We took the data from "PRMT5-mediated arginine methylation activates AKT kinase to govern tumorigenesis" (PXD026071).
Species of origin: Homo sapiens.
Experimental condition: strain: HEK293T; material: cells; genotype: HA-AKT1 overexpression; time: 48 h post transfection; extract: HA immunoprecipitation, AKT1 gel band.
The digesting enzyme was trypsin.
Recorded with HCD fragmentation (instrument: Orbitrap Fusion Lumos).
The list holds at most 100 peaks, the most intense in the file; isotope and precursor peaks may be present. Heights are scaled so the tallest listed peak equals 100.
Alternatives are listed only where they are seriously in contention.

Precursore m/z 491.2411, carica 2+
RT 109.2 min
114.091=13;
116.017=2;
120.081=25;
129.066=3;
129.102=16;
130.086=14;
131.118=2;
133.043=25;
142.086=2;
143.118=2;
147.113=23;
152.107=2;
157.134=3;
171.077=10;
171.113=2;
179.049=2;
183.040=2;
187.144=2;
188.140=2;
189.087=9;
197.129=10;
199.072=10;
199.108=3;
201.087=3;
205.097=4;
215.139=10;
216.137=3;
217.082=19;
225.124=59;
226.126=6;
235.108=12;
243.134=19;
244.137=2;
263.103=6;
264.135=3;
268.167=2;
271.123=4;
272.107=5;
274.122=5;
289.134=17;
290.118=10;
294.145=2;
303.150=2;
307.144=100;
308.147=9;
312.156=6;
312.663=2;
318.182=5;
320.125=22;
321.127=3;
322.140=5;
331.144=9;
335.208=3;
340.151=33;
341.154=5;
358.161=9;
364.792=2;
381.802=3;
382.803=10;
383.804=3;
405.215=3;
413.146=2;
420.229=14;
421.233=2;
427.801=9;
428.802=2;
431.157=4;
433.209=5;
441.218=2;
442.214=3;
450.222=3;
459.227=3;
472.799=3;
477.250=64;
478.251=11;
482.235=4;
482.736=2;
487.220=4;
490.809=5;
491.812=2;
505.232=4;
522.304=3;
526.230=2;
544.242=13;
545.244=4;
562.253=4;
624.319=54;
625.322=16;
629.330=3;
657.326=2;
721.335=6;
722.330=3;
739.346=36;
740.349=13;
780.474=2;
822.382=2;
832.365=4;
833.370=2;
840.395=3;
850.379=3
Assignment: (fo)-ITDFGLC(cam)K
Confidence in the match: probable, 85%
Also possible: anything else, outside chance, 15%
Mods: formylation on the N-terminus and carbamidomethylation on C7
Elemental formula: C43H68N10O14S
Calculated monoisotopic mass: 980.4637 Da
Share of listed intensity explained: 82%
Order not shown by the fragments: none
Ion assignments: 147.11 y1, 307.14 y2, 420.23 y3, 477.25 y4, 624.32 y5, 312.66 y5^2+, 739.35 y6, 840.40 y7, 142.09 b1, 243.13 b2, 358.16 b3, 505.23 b4, 562.25 b5, 129.10 y1-18, 130.09 y1-17, 289.13 y2-18, 290.12 y2-17, 721.34 y6-18, 822.38 y7-18, 225.12 b2-18, 340.15 b3-18, 487.22 b4-18, 544.24 b5-18, 657.33 b6-18, 114.09 a1, 215.14 a2, 482.24 parent-18^2+, 143.12 internal-GL-28, 171.11 internal-GL, 189.09 internal-TD-28, 199.07 internal-TD-18, 205.10 internal-FG, 217.08 internal-TD, 235.11 internal-DF-28, 263.10 internal-DF, 274.12 internal-LC(cam), 318.18 internal-FGL, 320.13 internal-DFG, 331.14 internal-GLC(cam), 433.21 internal-DFGL, 120.08 imm. F, 133.04 imm. C(cam), 226.13 b2-18 isotope, 244.14 b2 isotope, 308.15 y2 isotope, 321.13 internal-DFG isotope, 341.15 b3-18 isotope, 421.23 y3 isotope, 478.25 y4 isotope, 482.74 parent-18^2+ isotope, 545.24 b5-18 isotope, 625.32 y5 isotope, 740.35 y6 isotope